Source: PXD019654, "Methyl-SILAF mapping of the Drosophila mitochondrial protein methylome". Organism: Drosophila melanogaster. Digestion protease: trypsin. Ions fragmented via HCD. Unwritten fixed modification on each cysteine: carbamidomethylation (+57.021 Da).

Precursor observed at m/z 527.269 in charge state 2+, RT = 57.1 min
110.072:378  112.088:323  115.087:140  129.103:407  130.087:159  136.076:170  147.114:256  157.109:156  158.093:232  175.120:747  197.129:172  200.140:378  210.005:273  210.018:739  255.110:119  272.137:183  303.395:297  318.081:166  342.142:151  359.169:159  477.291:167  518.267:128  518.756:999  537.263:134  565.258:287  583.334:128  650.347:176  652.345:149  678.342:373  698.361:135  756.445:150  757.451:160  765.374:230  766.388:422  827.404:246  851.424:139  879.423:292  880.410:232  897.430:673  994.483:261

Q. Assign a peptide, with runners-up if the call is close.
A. RMNYLSNR 0.99

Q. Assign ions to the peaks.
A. R-17 immonium (112.088), Y immonium (136.076), y1-18 (157.109), y1-17 (158.093), y1 (175.120), y2-17 (272.137), y3-17 (359.169), p-18(2+) (518.267), p-17(2+) (518.756), a4 (537.263), b4 (565.258), a5 (650.347), y5 (652.345), b5 (678.342), b6 (765.374), y6 (766.388), a7 (851.424), b7 (879.423), y7-17 (880.410), y7 (897.430)